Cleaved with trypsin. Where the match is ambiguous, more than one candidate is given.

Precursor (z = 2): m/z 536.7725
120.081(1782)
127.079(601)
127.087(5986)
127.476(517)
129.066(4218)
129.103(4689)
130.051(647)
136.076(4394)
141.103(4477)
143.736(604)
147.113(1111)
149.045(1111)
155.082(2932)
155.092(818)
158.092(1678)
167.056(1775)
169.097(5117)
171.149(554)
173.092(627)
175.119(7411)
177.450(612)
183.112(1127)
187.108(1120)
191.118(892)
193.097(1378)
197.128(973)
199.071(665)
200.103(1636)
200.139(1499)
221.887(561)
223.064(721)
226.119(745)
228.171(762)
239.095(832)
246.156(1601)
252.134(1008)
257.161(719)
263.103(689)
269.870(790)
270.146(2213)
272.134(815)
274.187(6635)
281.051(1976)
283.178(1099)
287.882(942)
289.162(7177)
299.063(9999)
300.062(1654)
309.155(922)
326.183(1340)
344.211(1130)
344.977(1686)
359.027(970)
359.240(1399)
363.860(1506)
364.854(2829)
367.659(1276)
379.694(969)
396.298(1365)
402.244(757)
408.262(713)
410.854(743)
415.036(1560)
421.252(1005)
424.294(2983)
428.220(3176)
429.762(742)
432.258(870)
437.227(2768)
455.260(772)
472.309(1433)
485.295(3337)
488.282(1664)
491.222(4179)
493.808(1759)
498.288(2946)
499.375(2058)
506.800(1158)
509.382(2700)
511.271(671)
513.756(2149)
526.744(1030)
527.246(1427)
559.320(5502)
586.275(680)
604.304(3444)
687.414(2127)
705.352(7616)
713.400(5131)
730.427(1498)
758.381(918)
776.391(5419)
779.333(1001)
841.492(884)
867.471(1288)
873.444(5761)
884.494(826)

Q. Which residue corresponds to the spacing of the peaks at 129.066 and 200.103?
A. Gap 71.037: alanine (A), residue mass 71.037.

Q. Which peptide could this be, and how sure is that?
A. GAAPATLSDNR
Estimated confidence: very strong, 99%

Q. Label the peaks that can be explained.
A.
705.35	y6
175.12	y1
289.16	y2
873.44	y8
776.39	y7
129.07	b2
491.22	y4
604.30	y5
428.22	y8-H2O²⁺
437.23	y8²⁺
270.15	internal PAT
158.09	y1-NH3
200.10	b3
252.13	internal PAT-H2O
379.69	y7-H2O²⁺
758.38	y7-H2O
272.13	y2-NH3